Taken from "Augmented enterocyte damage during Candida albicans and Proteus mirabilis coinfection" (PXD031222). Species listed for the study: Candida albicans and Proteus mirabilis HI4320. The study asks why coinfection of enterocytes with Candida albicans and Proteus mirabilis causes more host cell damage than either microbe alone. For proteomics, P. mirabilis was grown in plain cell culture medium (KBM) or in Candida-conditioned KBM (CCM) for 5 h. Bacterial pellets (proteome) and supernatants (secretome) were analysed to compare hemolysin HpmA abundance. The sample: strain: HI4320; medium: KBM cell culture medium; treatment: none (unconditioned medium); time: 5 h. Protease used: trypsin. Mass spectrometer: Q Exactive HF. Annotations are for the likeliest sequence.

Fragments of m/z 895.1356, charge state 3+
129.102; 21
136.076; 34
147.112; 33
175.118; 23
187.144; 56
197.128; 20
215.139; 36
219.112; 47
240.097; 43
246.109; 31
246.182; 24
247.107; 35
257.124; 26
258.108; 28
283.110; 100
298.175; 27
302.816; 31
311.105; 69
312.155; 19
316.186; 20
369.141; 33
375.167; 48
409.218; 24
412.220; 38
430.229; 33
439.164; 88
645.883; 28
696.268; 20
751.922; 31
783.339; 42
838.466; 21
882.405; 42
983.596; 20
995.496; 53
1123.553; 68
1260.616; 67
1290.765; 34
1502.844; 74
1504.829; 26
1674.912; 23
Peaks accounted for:
| m/z | ion |
|---|---|
| 136.076 | immonium Y |
| 175.118 | y1 |
| 240.097 | b3-NH3 |
| 257.124 | b3 |
| 409.218 | y3 |
Assignment: QAGQVVSMREKFPEIISISSSYAR
Reliability: tentative, 45%
Not ruled out: M[Oxidation]YQQEVTITAPNGLHTRPAAQLVK with an M+1 precursor (doubtful, 30%); something unlisted (doubtful, 25%)
More than one peptide fits the precursor and some of the fragments.